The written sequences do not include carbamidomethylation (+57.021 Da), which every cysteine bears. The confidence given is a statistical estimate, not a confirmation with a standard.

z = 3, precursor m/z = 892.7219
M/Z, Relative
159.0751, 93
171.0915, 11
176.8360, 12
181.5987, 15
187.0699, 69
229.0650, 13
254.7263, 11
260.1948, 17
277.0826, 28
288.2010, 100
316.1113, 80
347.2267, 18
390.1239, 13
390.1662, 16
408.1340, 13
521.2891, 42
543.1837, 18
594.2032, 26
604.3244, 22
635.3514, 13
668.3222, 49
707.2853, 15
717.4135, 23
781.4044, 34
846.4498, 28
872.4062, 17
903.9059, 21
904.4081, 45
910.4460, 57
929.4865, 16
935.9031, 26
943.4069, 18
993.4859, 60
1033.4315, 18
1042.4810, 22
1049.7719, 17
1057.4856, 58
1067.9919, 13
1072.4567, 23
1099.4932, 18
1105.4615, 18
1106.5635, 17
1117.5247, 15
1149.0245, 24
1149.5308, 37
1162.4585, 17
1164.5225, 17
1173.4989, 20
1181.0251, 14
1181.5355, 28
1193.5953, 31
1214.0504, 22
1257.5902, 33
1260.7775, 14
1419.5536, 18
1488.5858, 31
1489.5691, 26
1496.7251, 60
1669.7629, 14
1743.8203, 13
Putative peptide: DAEYDLVHEMESSLM(+15.99)ELM(+15.99)SSSLK - 99%
Molecular formula: C111H178N26O44S3 | Theoretical neutral mass: 2675.1652 Da | Error: -8.0 ppm | Bonds covered: 16 of 22 | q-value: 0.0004 | Precursor neutral mass: 2675.144 Da
Peak labels: a2 (159.0751) | b2 (187.0699) | y2 (260.1948) | internal-M(+15.99)E (277.0826) | b3 (316.1113) | y3 (347.2267) | internal-EYD-18 (390.1239) | internal-LM(+15.99)E (390.1662) | internal-EYD (408.1340) | y5 (521.2891) | b5 (594.2032) | y6-64 (604.3244) | y6 (668.3222) | b6 (707.2853) | y7 (781.4044) | y8-64 (846.4498) | y16-64^2 (903.9059) | y8 (910.4460) | y16^2 (935.9031) | b8 (943.4069) | y9-64 (993.4859) | y9 (1057.4856) | b9 (1072.4567) | y19^2 (1099.4932) | y10-64 (1106.5635) | y20-64^2 (1149.0245) | y20-64^2 iso1 (1149.5308) | y20^2 (1181.0251) | y20^2 iso1 (1181.5355) | y11-64 (1193.5953) | y11 (1257.5902) | b12 (1419.5536) | b13-18 (1488.5858)

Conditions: Protease used: trypsin. The peptide ions were fragmented by HCD; the mass spectrometer was Orbitrap Fusion Lumos.